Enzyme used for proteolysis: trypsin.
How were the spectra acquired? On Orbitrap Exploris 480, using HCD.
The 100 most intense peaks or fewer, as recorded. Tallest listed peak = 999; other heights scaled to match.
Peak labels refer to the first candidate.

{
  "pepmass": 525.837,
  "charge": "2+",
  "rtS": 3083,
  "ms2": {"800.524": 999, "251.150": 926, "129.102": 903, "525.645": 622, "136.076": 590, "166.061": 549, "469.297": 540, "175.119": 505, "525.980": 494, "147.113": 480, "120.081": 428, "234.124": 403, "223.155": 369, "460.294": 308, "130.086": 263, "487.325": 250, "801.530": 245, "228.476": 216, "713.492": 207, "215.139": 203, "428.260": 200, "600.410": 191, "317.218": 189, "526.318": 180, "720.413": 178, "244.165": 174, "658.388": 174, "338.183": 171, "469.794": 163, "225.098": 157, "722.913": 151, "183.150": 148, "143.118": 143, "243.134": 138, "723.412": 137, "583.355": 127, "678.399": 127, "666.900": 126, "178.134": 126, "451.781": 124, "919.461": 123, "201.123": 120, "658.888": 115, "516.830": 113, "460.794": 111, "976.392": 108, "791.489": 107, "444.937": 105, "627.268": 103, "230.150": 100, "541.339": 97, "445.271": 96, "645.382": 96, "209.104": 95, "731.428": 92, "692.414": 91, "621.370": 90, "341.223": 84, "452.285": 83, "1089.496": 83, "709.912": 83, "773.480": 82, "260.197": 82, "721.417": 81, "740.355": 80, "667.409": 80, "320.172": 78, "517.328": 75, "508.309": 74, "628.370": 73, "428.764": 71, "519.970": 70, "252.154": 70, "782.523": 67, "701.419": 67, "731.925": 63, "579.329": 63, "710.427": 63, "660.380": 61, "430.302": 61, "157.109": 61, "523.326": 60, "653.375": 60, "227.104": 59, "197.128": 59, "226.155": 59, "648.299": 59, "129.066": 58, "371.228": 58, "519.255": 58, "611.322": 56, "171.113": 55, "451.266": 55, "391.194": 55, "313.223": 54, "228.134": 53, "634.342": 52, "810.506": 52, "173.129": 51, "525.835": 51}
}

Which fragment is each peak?
- y1-18, 129.102
- y1-17, 130.086
- y1, 147.113
- a2, 223.155
- internal-GLG, 228.134
- y5^2+, 244.165
- b2, 251.150
- b2 isotope, 252.154
- y2, 260.197
- y3, 317.218
- b3-18, 320.172
- b3, 338.183
- internal-SLIG, 371.228
- y4, 430.302
- b4, 451.266
- y9-18^2+, 460.294
- y9-18^2+ isotope, 460.794
- y9^2+, 469.297
- y9^2+ isotope, 469.794
- y5, 487.325
- p-18^2+, 516.830
- p-18^2+ isotope, 517.328
- p^2+, 525.835
- y6, 600.410
- b6, 621.370
- y7, 713.492
- y8, 800.524
- y8 isotope, 801.530

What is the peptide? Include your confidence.
LHSLIGLGIK (high, 99%)